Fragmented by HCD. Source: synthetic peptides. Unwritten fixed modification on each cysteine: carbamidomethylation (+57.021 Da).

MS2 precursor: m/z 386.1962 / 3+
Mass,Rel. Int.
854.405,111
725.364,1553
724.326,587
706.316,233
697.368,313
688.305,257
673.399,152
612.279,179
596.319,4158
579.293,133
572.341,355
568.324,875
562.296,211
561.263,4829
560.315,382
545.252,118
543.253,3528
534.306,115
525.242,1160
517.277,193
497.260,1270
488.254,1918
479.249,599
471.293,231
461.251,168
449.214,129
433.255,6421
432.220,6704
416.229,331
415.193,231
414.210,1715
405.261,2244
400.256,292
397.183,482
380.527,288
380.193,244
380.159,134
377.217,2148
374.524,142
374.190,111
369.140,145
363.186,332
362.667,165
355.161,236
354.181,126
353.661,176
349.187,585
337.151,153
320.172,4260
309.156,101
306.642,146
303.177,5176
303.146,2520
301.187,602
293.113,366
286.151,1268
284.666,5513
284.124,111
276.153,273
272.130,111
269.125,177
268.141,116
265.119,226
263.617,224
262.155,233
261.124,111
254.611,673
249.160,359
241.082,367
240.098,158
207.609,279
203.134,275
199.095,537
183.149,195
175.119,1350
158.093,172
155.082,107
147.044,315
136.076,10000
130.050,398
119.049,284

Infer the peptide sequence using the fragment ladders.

Precursor m/z 386.1962, charge 3+, neutral mass 1155.567 Da.

y series, reading in from the C-terminus, initial value water plus a proton (19.018):
y1 175.119: +156.101 = R
y2 303.177: +128.058 = Q
y3 432.220: +129.043 = E
y4 561.263: +129.043 = E
y5 724.326: +163.063 = Y
From the last y ion up to MH+: 432.25 = a gap that this step does not resolve

b ions read from the N-terminal end; the starting point is a proton (1.007):
b2 320.172: +319.165 = perhaps R + Y (order unknown)
b3 433.255: +113.083 = L/I
b4 596.319: +163.064 = Y
b5 725.364: +129.045 = E
b6 854.405: +129.041 = E
The last b ion falls 284.16 short of MH+ minus water, which corresponds to perhaps Q + R (order unknown)

Together the steps give [319.165]LYEEQR, with each open stretch written as its mass. Mass does not tell L from I, so L stands for either.

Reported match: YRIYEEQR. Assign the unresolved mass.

319.165 = YR (calculated 319.164)
Its calculated mass is 1155.567 Da, and the precursor gives 1155.567.

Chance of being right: 99%
Assignments: imm(Y) = 136.076, y3 = 432.220, b3 = 433.255, y2 = 303.177, y4 = 561.263, b2 = 320.172, b4 = 596.319, y4-H2O = 543.253, b2-NH3 = 303.146, a3 = 405.261, y7-H2O^2+ = 488.254, y3-H2O = 414.210, b5 = 725.364, y1 = 175.119, y7^2+ = 497.260, y2-NH3 = 286.151, a4 = 568.324, y5 = 724.326, YE internal = 293.113, b5^2+ = 363.186, b3-NH3 = 416.229, a5 = 697.368, p-H2O^3+ iso1 = 380.527, y3-H2O^2+ = 207.609, p-H2O^3+ = 380.193, y5-H2O = 706.316, y3-NH3 = 415.193, YE-CO internal = 265.119, RIYE internal = 562.296, y5-H2O^2+ = 353.661, y1-NH3 = 158.093, y5^2+ = 362.667, b4-NH3 = 579.293, b5-H2O^2+ = 354.181, y4-H2O^2+ = 272.130, b6 = 854.405